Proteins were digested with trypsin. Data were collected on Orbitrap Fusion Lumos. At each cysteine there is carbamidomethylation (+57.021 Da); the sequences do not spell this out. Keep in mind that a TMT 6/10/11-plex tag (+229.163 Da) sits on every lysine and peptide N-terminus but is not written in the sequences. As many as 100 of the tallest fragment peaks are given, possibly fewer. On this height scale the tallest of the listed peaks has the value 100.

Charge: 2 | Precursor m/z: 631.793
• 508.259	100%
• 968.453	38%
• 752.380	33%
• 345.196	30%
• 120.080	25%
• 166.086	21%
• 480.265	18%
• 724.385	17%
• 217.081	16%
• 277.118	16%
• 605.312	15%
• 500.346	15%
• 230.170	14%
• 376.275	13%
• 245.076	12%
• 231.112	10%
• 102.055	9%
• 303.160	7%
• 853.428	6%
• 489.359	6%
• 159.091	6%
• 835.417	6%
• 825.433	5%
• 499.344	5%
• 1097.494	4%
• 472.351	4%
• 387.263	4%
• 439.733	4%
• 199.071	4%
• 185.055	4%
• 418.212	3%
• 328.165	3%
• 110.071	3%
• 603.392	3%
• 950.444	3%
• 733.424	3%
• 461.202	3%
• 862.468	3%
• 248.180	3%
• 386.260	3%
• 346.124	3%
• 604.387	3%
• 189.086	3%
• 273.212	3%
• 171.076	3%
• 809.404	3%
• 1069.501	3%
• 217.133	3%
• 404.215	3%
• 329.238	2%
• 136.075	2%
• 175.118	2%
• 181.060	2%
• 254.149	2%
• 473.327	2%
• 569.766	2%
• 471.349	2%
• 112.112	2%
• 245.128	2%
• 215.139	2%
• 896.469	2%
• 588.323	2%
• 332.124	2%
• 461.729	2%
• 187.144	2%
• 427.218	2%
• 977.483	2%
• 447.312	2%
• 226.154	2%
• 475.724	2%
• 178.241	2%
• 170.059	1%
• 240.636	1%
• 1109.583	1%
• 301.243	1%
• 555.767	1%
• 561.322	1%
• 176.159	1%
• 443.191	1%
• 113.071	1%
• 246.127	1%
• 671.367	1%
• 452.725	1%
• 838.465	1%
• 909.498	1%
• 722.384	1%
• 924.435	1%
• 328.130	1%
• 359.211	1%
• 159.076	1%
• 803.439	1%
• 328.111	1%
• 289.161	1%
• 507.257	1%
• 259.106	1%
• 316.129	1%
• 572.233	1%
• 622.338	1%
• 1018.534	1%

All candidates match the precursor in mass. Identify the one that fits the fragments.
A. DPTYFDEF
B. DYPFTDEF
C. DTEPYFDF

DYPFTDEF, labeled B. Matched b and y ions: 5 for A, 8 for B and 4 for C.

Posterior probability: 99%
Assigned peaks: 166.086 -> y_1 +F; 345.196 -> b_1 +D; 508.259 -> b_2 +Y; 605.312 -> b_3 +P; 752.380 -> b_4 +F; 853.428 -> b_5 +T; 968.453 -> b_6 +D; 1097.494 -> b_7 +E; 277.118 -> y_2-H2O; 835.417 -> b_5-H2O; 950.444 -> b_6-H2O; 480.265 -> a_2; 724.385 -> a_4; 825.433 -> a_5; 1069.501 -> a_7; 189.086 -> internal-TD-CO; 199.071 -> internal-TD-H2O; 217.081 -> internal-TD; 217.133 -> internal-PF-CO; 245.076 -> internal-DE; 245.128 -> internal-PF; 328.111 -> internal-TDE-H2O; 346.124 -> internal-TDE; 461.202 -> internal-PFTD; 102.055 -> immonium E; 120.080 -> immonium F; 136.075 -> immonium Y; 230.170 -> tag ion